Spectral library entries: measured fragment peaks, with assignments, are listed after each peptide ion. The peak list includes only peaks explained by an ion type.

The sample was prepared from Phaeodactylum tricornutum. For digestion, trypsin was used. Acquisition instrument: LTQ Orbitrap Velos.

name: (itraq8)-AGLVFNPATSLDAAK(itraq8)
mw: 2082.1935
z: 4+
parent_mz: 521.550
peakList:
- {Mz: 1074.619, rel: 46, ion: "b8"}
- {Mz: 1009.577, rel: 54, ion: "y7"}
- {Mz: 906.532, rel: 334, ion: "b6"}
- {Mz: 821.496, rel: 50, ion: "y5"}
- {Mz: 792.486, rel: 205, ion: "b5"}
- {Mz: 708.416, rel: 237, ion: "y4"}
- {Mz: 645.420, rel: 602, ion: "b4"}
- {Mz: 593.389, rel: 192, ion: "y3"}
- {Mz: 589.338, rel: 172, ion: "y9²⁺"}
- {Mz: 585.286, rel: 142, ion: "int. PATSLD"}
- {Mz: 546.351, rel: 609, ion: "b3"}
- {Mz: 518.359, rel: 87, ion: "a3"}
- {Mz: 451.315, rel: 1000, ion: "y1"}
- {Mz: 433.268, rel: 238, ion: "b2"}
- {Mz: 417.198, rel: 45, ion: "int. TSLD"}
- {Mz: 376.248, rel: 94, ion: "b1"}
- {Mz: 316.149, rel: 41, ion: "int. SLD"}
- {Mz: 305.209, rel: 102, ion: "tag ion"}
- {Mz: 270.145, rel: 83, ion: "int. PAT"}
- {Mz: 262.119, rel: 128, ion: "int. FN"}
- {Mz: 261.679, rel: 146, ion: "y2²⁺"}
- {Mz: 252.134, rel: 61, ion: "int. PAT-H2O"}
- {Mz: 229.119, rel: 35, ion: "int. LD"}
- {Mz: 226.161, rel: 43, ion: "y1²⁺"}
- {Mz: 201.122, rel: 39, ion: "int. SL"}
- {Mz: 187.072, rel: 58, ion: "int. DA"}
- {Mz: 169.097, rel: 91, ion: "int. PA"}
- {Mz: 159.076, rel: 50, ion: "int. DA-CO"}
- {Mz: 143.082, rel: 37, ion: "int. AA"}
ID confidence: probable, 90%

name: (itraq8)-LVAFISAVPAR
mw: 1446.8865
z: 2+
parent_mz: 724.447
peakList:
- {Mz: 1030.603, rel: 698, ion: "y10"}
- {Mz: 931.533, rel: 655, ion: "y9"}
- {Mz: 917.573, rel: 70, ion: "b6-H2O"}
- {Mz: 860.499, rel: 283, ion: "y8"}
- {Mz: 735.468, rel: 231, ion: "b4"}
- {Mz: 713.430, rel: 179, ion: "y7"}
- {Mz: 600.346, rel: 262, ion: "y6"}
- {Mz: 588.399, rel: 318, ion: "b3"}
- {Mz: 517.361, rel: 294, ion: "b2"}
- {Mz: 513.315, rel: 95, ion: "y5"}
- {Mz: 442.275, rel: 128, ion: "y4"}
- {Mz: 431.263, rel: 124, ion: "int. VAFI"}
- {Mz: 425.249, rel: 68, ion: "y4-NH3"}
- {Mz: 418.293, rel: 1000, ion: "b1"}
- {Mz: 390.298, rel: 142, ion: "a1"}
- {Mz: 348.190, rel: 73, ion: "int. FIS"}
- {Mz: 343.208, rel: 482, ion: "y3"}
- {Mz: 332.196, rel: 71, ion: "int. AFI"}
- {Mz: 326.182, rel: 685, ion: "y3-NH3"}
- {Mz: 318.181, rel: 126, ion: "int. VAF"}
- {Mz: 229.130, rel: 75, ion: "y2-NH3"}
- {Mz: 219.112, rel: 80, ion: "int. AF"}
- {Mz: 175.119, rel: 612, ion: "y1"}
- {Mz: 169.097, rel: 162, ion: "int. PA"}
- {Mz: 158.092, rel: 71, ion: "y1-NH3"}
- {Mz: 112.087, rel: 85, ion: "immonium R-NH3"}
ID confidence: secure, 99%

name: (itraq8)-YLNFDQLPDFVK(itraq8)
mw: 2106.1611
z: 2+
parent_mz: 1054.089
peakList:
- {Mz: 1198.639, rel: 129, ion: "b7"}
- {Mz: 1170.641, rel: 40, ion: "a7"}
- {Mz: 1085.554, rel: 364, ion: "b6"}
- {Mz: 1069.533, rel: 36, ion: "b6-NH3 13C"}
- {Mz: 1068.525, rel: 35, ion: "b6-NH3"}
- {Mz: 1057.559, rel: 109, ion: "a6"}
- {Mz: 957.495, rel: 480, ion: "b5"}
- {Mz: 940.469, rel: 36, ion: "b5-NH3"}
- {Mz: 909.530, rel: 264, ion: "y5"}
- {Mz: 842.466, rel: 139, ion: "b4"}
- {Mz: 814.472, rel: 72, ion: "a4"}
- {Mz: 697.453, rel: 150, ion: "y3"}
- {Mz: 695.399, rel: 354, ion: "b3"}
- {Mz: 667.405, rel: 41, ion: "a3"}
- {Mz: 581.357, rel: 267, ion: "b2"}
- {Mz: 553.362, rel: 88, ion: "a2"}
- {Mz: 550.382, rel: 98, ion: "y2"}
- {Mz: 468.272, rel: 1000, ion: "b1"}
- {Mz: 459.224, rel: 104, ion: "int. PDFV"}
- {Mz: 451.314, rel: 482, ion: "y1"}
- {Mz: 440.278, rel: 305, ion: "a1"}
- {Mz: 377.144, rel: 54, ion: "int. NFD"}
- {Mz: 360.155, rel: 255, ion: "int. PDF"}
- {Mz: 262.119, rel: 60, ion: "int. NF"}
- {Mz: 244.093, rel: 48, ion: "int. DQ"}
- {Mz: 234.123, rel: 38, ion: "int. NF-CO"}
- {Mz: 228.133, rel: 49, ion: "int. LN"}
- {Mz: 213.087, rel: 184, ion: "int. PD"}
- {Mz: 136.075, rel: 69, ion: "immonium Y"}
ID confidence: secure, 99%